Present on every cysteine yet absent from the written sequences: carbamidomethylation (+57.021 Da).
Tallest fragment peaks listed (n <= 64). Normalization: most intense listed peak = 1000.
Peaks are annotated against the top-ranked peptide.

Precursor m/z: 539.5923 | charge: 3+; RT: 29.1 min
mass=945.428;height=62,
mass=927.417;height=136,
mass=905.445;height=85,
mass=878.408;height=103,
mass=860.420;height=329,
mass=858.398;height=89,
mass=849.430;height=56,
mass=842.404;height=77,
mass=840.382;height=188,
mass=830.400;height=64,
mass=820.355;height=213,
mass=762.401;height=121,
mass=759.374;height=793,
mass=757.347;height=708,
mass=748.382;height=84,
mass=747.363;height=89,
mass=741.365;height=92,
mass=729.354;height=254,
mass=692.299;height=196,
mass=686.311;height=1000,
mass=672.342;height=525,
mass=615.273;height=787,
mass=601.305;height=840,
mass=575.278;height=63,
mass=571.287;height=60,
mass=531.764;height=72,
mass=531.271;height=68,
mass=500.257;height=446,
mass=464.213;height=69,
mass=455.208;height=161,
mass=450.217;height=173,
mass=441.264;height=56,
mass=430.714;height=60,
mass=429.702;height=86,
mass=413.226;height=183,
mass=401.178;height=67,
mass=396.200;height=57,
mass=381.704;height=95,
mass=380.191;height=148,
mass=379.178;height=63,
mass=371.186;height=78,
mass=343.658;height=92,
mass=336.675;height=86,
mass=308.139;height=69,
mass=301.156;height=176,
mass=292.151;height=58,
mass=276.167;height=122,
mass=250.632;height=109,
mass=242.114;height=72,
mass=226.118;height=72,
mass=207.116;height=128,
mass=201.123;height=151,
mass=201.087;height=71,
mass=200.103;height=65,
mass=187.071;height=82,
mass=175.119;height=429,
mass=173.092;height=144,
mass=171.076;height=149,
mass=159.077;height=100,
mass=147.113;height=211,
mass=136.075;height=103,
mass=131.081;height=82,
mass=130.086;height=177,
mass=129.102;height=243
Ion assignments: 175.119 is y(1) +R | 276.167 is y(2) +T | 413.226 is y(3) +H | 207.116 is y(3)(2+) | 500.257 is y(4) +S | 250.632 is y(4)(2+) | 601.305 is y(5) +T | 301.156 is y(5)(2+) | 672.342 is y(6) +A | 336.675 is y(6)(2+) | 759.374 is y(7) +S | 380.191 is y(7)(2+) | 860.420 is y(8) +T | 430.714 is y(8)(2+) | 401.178 is b(3) +DRE | 615.273 is b(5) +VD | 308.139 is b(5)(2+) | 686.311 is b(6) +A | 343.658 is b(6)(2+) | 757.347 is b(7) +A | 379.178 is b(7)(2+) | 858.398 is b(8) +T | 429.702 is b(8)(2+) | 945.428 is b(9) +S | 396.200 is y(3)-NH3 | 292.151 is y(5)-H2O(2+) | 741.365 is y(7)-H2O | 371.186 is y(7)-H2O(2+) | 842.404 is y(8)-H2O | 242.114 is b(4)-NH3(2+) | 840.382 is b(8)-H2O | 927.417 is b(9)-H2O | 464.213 is b(9)-H2O(2+) | 729.354 is a(7) | 830.400 is a(8) | 131.081 is internal SA-CO | 159.077 is internal SA | 173.092 is internal AT | 187.071 is internal DA
Interpretation: DREVDAATSATSHTR
Assignment confidence: almost certain, 99%
Mods: none | Chemical formula: C63H105N23O27 | Mass error: +0.0 ppm | Protein: Fas-binding factor 1 (FBF1, Q8TES7) | Species: Homo sapiens | Precursor neutral mass: 1615.755 Da | Residues whose order the peaks leave open: D1-E3, V4-D5

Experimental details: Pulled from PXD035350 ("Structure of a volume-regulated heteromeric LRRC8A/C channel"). Organisms in this study: Homo sapiens and Mus musculus. Protease for the digest: trypsin. The experiment used Orbitrap Exploris 480 as its mass spectrometer.